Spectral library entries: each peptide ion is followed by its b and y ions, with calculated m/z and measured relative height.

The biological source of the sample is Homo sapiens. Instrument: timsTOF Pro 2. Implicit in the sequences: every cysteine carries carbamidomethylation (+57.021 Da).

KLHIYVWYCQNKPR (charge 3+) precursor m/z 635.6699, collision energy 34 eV
401.703(576) [y6^2+]; 470.774(999) [b7^2+]; 492.329(510) [b4]; 576.274(635) [y8^2+]; 632.321(146) [b9^2+]; 642.368(576) [y5]; 754.461(248) [b6]; 802.399(372) [y6]; 832.412(868) [y12^2+]; 940.540(365) [b7]
965.462(284) [y7]; 1103.604(387) [b8]; 1151.542(241) [y8]; 1250.610(321) [y9]

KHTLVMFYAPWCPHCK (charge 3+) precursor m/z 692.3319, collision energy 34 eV
492.713(602) [y7^2+]; 510.770(814) [b8^2+]; 541.255(500) [y4]; 546.289(821) [b9^2+]; 579.361(595) [b5]; 701.286(479) [y5]; 710.402(198) [b6]; 748.817(999) [y11^2+]; 854.893(540) [y13^2+]; 857.470(568) [b7]
887.365(445) [y6]; 973.947(150) [y15^2+]; 984.418(253) [y7]; 1055.455(123) [y8]; 1091.571(164) [b9]; 1218.518(130) [y9]

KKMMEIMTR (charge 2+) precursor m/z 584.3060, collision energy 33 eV
276.167(523) [y2]; 407.207(579) [y3]; 519.278(888) [b4]; 649.334(682) [y5]; 761.405(317) [b6]; 780.374(999) [y6]; 911.415(738) [y7]; 1039.510(674) [y8]

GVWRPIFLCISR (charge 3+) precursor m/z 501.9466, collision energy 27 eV
355.211(910) [b6^2+]; 499.278(503) [b4]; 535.266(548) [y4]; 581.332(629) [y9^2+]; 648.350(666) [y5]; 674.371(999) [y10^2+]; 709.414(355) [b6]; 795.418(303) [y6]; 856.483(770) [b7]

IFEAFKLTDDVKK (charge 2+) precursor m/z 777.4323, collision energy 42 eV
390.202(680) [b3]; 461.239(620) [b4]; 608.308(431) [b5]; 705.378(301) [y6]; 946.557(103) [y8]; 950.535(396) [b8]; 1093.625(999) [y9]; 1164.662(637) [y10]; 1180.589(534) [b10]; 1279.657(732) [b11]
1293.705(723) [y11]; 1407.752(439) [b12]

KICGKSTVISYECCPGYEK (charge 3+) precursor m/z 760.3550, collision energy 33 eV
276.155(364) [y2]; 388.210(651) [b7^2+]; 437.744(999) [b8^2+]; 439.219(77) [y3]; 457.181(596) [y7^2+]; 521.702(736) [y8^2+]; 587.333(651) [b5]; 593.293(751) [y5]; 603.234(658) [y9^2+]; 646.750(829) [y10^2+]
683.855(937) [b12^2+]; 753.324(527) [y6]; 763.871(178) [b13^2+]; 843.886(573) [b14^2+]; 874.482(380) [b8]; 913.354(457) [y7]; 920.923(565) [b16^2+]; 987.566(209) [b9]; 1042.397(596) [y8]; 1074.598(527) [b10]
1205.460(596) [y9]; 1292.492(480) [y10]; 1405.576(511) [y11]

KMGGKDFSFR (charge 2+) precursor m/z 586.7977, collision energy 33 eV
322.187(536) [y2]; 409.219(567) [y3]; 502.281(663) [b5]; 556.288(551) [y4]; 617.308(727) [b6]; 671.315(496) [y5]; 764.376(999) [b7]; 851.408(320) [b8]; 913.453(312) [y8]; 998.476(456) [b9]
1044.493(392) [y9]

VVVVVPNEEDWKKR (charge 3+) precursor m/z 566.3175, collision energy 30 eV
199.144(259) [b2]; 298.213(194) [b3]; 303.214(296) [y2]; 397.281(393) [b4]; 552.775(182) [y8^2+]; 601.302(999) [y9^2+]; 617.388(242) [y4]; 650.836(250) [y10^2+]; 700.370(268) [y11^2+]; 732.415(191) [y5]
749.904(410) [y12^2+]; 799.438(236) [y13^2+]; 861.458(168) [y6]; 990.500(125) [y7]; 1080.557(91) [b10]; 1104.543(242) [y8]; 1201.596(97) [y9]; 1300.664(259) [y10]

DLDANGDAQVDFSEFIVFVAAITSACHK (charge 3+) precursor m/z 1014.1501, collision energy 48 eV
344.145(563) [b3]; 515.240(428) [y4]; 602.271(690) [y5]; 703.319(341) [y6]; 772.311(602) [b8]; 782.421(531) [y14^2+]; 816.403(190) [y7]; 887.440(436) [y8]; 890.459(666) [y16^2+]; 958.477(428) [y9]
1021.506(428) [y18^2+]; 1057.546(626) [y10]; 1071.040(484) [y19^2+]; 1135.070(682) [y20^2+]; 1170.588(999) [y21^2+]; 1204.614(602) [y11]; 1416.767(412) [y13]; 1563.835(396) [y14]

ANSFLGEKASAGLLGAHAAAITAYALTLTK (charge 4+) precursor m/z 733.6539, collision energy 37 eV
462.292(946) [y4]; 575.376(799) [y5]; 646.413(841) [y6]; 809.477(694) [y7]; 847.431(400) [b8]; 848.444(841) [b18^2+]; 918.468(999) [b9]; 981.562(768) [y9]; 1094.646(579) [y10]